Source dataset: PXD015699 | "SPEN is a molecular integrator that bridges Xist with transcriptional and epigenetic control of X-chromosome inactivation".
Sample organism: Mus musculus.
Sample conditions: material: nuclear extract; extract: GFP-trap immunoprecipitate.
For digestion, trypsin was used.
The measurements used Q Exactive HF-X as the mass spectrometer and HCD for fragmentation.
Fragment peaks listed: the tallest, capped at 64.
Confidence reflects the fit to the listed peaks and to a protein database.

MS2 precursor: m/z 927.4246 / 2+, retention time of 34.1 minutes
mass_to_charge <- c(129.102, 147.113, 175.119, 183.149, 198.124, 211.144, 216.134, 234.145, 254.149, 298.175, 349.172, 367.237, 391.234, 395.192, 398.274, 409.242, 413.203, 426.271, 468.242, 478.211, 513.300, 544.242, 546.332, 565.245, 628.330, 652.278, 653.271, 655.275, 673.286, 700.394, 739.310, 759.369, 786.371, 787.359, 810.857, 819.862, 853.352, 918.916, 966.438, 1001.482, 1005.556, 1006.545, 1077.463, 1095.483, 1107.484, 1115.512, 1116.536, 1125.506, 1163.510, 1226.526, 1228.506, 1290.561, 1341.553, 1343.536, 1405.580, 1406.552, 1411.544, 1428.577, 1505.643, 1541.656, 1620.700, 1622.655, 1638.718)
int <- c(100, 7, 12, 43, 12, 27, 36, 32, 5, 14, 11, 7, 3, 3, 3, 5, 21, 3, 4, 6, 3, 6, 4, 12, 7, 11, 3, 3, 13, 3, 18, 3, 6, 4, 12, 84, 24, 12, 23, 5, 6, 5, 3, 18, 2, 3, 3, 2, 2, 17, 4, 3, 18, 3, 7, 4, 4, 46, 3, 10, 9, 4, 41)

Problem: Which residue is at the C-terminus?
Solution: K (lysine).

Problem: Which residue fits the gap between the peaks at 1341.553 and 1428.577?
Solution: The gap amounts to 87.024; the matching residue is serine (S) at residue mass 87.032.

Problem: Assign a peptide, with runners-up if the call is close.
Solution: SKPLSDMELNSSSEDSK (very strong, 99%)

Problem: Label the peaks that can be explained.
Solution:
129.102: y1-H2O
819.862: y15(2+)
1428.577: y13
183.149: int(PL-CO)
1638.718: y15
216.134: b2
234.145: y2
211.144: int(PL)
853.352: y8
966.438: y9
413.203: int(PLSD)
1095.483: y10
1341.553: y12
739.310: y7
1226.526: y11
298.175: int(PLS)
673.286: int(PLSDME)
810.857: b15(2+)
565.245: y5
918.916: precursor-NH3(2+)
198.124: b2-H2O
349.172: y3
652.278: y6
1541.656: y14
1620.700: b15
147.113: y1
628.330: b6
544.242: int(PLSDM)
478.211: y4
409.242: b4-NH3
1411.544: y13-NH3
1077.463: y10-H2O
513.300: b5
426.271: b4
759.369: b7
398.274: a4

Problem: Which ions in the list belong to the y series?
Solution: y1, y2, y3, y4, y5, y6, y7, y8, y9, y10, y11, y12, y13, y14 and y15.